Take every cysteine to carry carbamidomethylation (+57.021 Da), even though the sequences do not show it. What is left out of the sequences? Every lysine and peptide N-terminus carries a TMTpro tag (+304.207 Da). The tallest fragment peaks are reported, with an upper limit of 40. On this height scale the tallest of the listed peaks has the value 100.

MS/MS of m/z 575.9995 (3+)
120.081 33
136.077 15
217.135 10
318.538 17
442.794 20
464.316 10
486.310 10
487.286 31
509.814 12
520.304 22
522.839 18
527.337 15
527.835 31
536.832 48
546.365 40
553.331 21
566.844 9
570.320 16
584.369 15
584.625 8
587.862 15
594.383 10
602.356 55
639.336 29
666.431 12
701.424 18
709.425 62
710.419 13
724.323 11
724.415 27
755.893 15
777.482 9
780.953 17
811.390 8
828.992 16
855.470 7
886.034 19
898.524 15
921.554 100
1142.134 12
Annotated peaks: 120.081 immonium F, 442.794 b_2^2+, 486.310 b_3^2+, 527.835 b_4-18^2+, 536.832 b_4^2+, 570.320 precursor-17^3+, 602.356 b_5^2+, 724.415 b_7^2+, 780.953 b_8^2+
Leading candidate: KFSTMPFLF
How sure: 0.98
Next best: none found
Modified residues: only the fixed ones | Elemental formula: C72[13C]14H130N12[15N]4O18S | Theoretical neutral mass: 1724.9821 Da | From protein: Collagen alpha-1(IV) chain (COL4A1, P02462) | Position in protein: 1496-1504 | Species: Homo sapiens | Measured neutral mass: 1724.977 Da | Peptide ends: one end was not made by the enzyme | Stretches of unproven order: K1-F2, P6-F7

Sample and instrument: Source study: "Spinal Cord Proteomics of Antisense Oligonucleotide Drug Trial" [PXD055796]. The sample was taken from Homo sapiens. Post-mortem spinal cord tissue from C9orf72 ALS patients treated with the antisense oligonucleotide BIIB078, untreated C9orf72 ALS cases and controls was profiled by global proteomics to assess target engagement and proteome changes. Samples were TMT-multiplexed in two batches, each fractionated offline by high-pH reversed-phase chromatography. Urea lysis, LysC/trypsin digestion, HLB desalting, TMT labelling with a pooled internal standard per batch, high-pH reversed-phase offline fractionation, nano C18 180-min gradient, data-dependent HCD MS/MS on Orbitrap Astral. The sample: run type: fraction series; material: spinal cord tissue; extract: high-pH reversed-phase peptide fraction; fraction: 56. Peptides were generated by digestion with trypsin. Recorded with HCD fragmentation (instrument: Orbitrap Astral).